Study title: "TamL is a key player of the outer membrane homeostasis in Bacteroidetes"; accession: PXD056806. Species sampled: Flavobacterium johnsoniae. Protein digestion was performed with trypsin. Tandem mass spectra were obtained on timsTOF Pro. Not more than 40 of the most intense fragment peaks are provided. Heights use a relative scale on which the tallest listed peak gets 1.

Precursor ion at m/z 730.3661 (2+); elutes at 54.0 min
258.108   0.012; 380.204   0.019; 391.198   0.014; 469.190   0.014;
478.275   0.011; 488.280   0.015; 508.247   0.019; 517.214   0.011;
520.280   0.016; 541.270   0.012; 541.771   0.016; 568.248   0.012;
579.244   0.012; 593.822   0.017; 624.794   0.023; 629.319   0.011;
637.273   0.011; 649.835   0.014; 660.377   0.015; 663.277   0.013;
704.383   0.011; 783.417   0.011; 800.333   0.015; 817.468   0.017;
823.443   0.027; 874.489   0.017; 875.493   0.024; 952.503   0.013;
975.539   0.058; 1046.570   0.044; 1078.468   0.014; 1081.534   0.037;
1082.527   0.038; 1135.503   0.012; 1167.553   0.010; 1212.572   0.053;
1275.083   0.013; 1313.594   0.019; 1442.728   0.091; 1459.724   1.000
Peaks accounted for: y4 at 508.247 | b5 at 660.377 | b6 at 823.443 | b7 at 952.503 | b8 at 1081.534 | b8 2+ at 541.270 | b9 at 1212.572 | b10 at 1313.594 | precursor at 1459.724 | b8 2+ isotope at 541.771
Putative peptide: RYLNLYEEMTK
How sure: very likely, 90%
Other possibilities: nothing close
Modified residues: none | Chemical formula: C65H102N16O20S | Backbone bonds with an ion: 6 of 10 | Protein: 3-methyl-2-oxobutanoate hydroxymethyltransferase (panB, A5FAQ5) | Protein's organism: Flavobacterium johnsoniae | Order taken from the database: R1-L5